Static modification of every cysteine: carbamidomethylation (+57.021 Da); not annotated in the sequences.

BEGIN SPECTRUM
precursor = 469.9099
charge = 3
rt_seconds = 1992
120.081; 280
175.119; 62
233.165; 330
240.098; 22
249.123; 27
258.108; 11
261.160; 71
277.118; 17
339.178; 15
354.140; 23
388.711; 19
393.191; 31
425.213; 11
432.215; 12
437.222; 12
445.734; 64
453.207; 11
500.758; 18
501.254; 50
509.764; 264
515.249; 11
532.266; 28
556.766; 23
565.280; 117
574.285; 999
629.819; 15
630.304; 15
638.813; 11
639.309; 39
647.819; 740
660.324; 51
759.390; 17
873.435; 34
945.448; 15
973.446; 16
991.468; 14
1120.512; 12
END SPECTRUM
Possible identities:
  LFEQNVQRSMR | 0.99
Elemental formula: C59H98N20O18S; Calculated monoisotopic mass: 1406.7089 Da; From protein: NEDD8-conjugating enzyme Ubc12 (UBE2M, P61081); Protein positions: 159-169; Neutral mass: 1406.708 Da
Peaks accounted for:
ion	m/z
y1	175.119
y3	393.191
y5++	339.178
y6++	388.711
y7++	445.734
y8++	509.764
y9++	574.285
y10++	647.819
y10+++	432.215
b2	261.160
y4-NH3	532.266
y5-NH3	660.324
y6-NH3	759.390
y7-NH3	873.435
y7-NH3++	437.222
y8-H2O++	500.758
y8-NH3++	501.254
y9-H2O++	565.280
y10-H2O++	638.813
y10-NH3++	639.309
a2	233.165
internal EQ-H2O	240.098
internal FE-CO	249.123
internal EQ	258.108
internal FE	277.118
Imm-F	120.081

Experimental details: The sample was sourced from Homo sapiens. The peptides result from digestion with trypsin. MS2 fragmentation method: HCD.